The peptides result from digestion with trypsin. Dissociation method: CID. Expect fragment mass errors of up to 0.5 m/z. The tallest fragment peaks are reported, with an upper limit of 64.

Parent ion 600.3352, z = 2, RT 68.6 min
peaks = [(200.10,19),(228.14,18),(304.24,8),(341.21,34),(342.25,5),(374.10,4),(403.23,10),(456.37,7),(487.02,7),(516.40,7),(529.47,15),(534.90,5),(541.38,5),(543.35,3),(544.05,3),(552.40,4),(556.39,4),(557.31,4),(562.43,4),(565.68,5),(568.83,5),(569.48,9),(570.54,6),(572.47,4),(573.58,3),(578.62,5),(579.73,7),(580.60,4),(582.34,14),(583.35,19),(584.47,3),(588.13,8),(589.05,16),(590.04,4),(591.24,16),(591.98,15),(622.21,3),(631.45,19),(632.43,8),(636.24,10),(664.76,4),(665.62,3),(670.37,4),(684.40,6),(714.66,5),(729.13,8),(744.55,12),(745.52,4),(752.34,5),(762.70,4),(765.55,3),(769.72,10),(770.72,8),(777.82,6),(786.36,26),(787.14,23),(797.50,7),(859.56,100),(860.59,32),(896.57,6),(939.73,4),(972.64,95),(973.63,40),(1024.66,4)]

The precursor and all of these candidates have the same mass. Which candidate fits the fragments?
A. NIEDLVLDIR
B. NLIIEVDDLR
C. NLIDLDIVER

Selected: C, NLIDLDIVER. b and y ions that find a matching peak: 8 for A, 10 for B and 16 for C.

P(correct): 99%
Peaks accounted for:
| m/z | ion |
|---|---|
| 304.24 | y2 |
| 403.23 | y3 |
| 516.40 | y4 |
| 631.45 | y5 |
| 744.55 | y6 |
| 859.56 | y7 |
| 972.64 | y8 |
| 487.02 | y8++ |
| 228.14 | b2 |
| 341.21 | b3 |
| 456.37 | b4 |
| 569.48 | b5 |
| 684.40 | b6 |
| 797.50 | b7 |
| 896.57 | b8 |
| 552.40 | b5-NH3 |
| 200.10 | a2 |
| 591.24 | precursor-H2O++ |
| 632.43 | y5 13C |
| 745.52 | y6 13C |
| 860.59 | y7 13C |
| 973.63 | y8 13C |